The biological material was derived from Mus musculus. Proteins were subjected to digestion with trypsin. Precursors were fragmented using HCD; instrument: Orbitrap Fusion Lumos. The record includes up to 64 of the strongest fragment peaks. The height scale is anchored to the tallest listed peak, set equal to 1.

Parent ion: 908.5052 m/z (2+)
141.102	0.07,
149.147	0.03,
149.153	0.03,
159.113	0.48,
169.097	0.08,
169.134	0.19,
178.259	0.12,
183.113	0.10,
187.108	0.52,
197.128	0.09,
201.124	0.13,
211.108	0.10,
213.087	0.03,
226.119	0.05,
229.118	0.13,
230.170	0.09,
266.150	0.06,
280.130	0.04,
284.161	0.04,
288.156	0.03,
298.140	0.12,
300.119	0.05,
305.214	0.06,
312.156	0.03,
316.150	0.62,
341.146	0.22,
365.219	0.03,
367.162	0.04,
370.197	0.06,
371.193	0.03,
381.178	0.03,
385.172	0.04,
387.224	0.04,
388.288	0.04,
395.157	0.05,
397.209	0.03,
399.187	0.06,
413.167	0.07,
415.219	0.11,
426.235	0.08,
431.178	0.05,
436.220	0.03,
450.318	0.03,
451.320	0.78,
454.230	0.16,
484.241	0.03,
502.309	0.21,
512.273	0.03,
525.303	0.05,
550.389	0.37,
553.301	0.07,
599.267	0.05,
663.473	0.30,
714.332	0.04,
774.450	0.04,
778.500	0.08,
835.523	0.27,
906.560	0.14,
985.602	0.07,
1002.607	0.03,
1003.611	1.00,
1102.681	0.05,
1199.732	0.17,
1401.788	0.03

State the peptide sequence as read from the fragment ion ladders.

The precursor is at m/z 908.5052, its charge is 2+, and its neutral mass is 1814.996 Da.

y ladder, starting at 19.018 for water plus a proton, read from the C-terminus:
y1 451.320: +432.302 = K(+304.21)
y2 550.389: +99.069 = V
y3 663.473: +113.084 = L/I
y4 778.500: +115.027 = D
y5 835.523: +57.023 = G
y6 906.560: +71.037 = A
y7 1003.611: +97.051 = P
y8 1102.681: +99.070 = V
y9 1199.732: +97.051 = P
y11 1401.788: +202.056 = a gap (could be D + S, in either order)
Delta (MH+ - last y): 414.22 = unidentified residues

Take a proton (1.007) as the start and read the b series from the N-terminus:
b2 187.108: +186.101 = a gap (could be S + V, in either order)
b3 316.150: +129.042 = E
b4 415.219: +99.069 = V
b(n) 714.332: +299.113 = unidentified residues

So far the sequence reads {186.101}EV{202.056}PVPAGDLVK(tmtpro), with masses in place of the unread parts. Any L could be I.

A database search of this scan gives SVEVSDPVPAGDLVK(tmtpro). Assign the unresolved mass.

- SV: calculated 186.100, observed 186.101
- SD: calculated 202.059, observed 202.056
Peptide mass: 1814.995 Da (calculated).

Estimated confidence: 99%
Fragment ions: 1003.611 is y_7+, 451.320 is y_1+, 316.150 is b_3+, 187.108 is b_2+, 159.113 is a_2+, 550.389 is y_2+, 663.473 is y_3+, 835.523 is y_5+, 341.146 is int. PAGD, 502.309 is y_7++, 169.134 is int. PV-CO, 1199.732 is y_9+, 454.230 is int. PAGDL, 906.560 is y_6+, 201.124 is int. VE-CO, 229.118 is int. VE, 298.140 is b_3-H2O+, 415.219 is b_4+, 211.108 is int. VE-H2O, 197.128 is int. PV, 169.097 is b_2-H2O+, 778.500 is y_4+, 553.301 is int. PAGDLV, 985.602 is y_7-H2O+, 399.187 is int. VSDP, 305.214 is cleaved tag, 431.178 is int. EVSD, 300.119 is int. SDP, 226.119 is int. PAG, 599.267 is b_6-H2O+, 1102.681 is y_8+, 387.224 is a_4+, 714.332 is b_7+, 365.219 is int. PVPA, 312.156 is int. DPV, 484.241 is b_5-H2O+, 397.209 is b_4-H2O+, 1401.788 is y_11+, 288.156 is a_3+, 213.087 is int. DP